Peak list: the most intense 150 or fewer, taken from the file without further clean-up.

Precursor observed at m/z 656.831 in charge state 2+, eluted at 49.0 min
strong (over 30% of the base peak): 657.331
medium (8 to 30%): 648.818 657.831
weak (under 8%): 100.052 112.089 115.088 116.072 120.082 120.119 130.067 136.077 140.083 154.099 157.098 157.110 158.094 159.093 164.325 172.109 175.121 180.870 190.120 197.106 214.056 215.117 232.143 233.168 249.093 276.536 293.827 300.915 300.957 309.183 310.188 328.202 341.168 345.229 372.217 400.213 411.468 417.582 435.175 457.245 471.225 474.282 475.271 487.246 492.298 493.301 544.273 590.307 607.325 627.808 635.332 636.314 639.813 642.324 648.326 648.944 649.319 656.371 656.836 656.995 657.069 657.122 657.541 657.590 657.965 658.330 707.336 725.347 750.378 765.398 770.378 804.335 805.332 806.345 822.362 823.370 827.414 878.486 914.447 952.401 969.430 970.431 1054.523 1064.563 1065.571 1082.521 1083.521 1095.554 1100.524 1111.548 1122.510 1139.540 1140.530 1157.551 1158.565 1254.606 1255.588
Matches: {"TM[+15.9949]WIQYGELR": 0.85, "anything else": 0.15}
Mods: oxidation on M2
Bond coverage: 4 of 9
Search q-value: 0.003
Neutral mass: 1311.647 Da
Residues whose order the peaks leave open: T1-M2, Q5-L9
Assignments:
ion	m/z
y(1)	175.121
y(6)	765.398
y(7)	878.486
y(8)	1064.563
b(2)	249.093
b(3)	435.175
y(1)-H2O	157.110
y(1)-NH3	158.094
y(4)-NH3	457.245
b(6)-NH3	822.362
immonium R-NH3	112.089
immonium Y	136.077
immonium W	159.093
b(6)-NH3+i	823.370
y(8)+i	1065.571
Apparently also in the isolation window: RGWSGYDFLGR (2+), giving y(2) 232.143, y(3) 345.229, b(3) 400.213, b(4) 487.246, y(4) 492.298, b(5) 544.273, y(5) 607.325, b(6) 707.336, y(7) 827.414, y(8) 914.447, b(8) 969.430, b(9) 1082.521, y(9) 1100.524, b(10) 1139.540, y(10) 1157.551

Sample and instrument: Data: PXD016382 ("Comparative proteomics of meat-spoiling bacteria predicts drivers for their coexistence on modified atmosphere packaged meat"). Experimental condition: material: bacterial cells; medium: meat simulation medium; time: exponential growth phase. Proteins were cut into peptides with trypsin. Instrument = Q Exactive HF-X; fragmentation = HCD.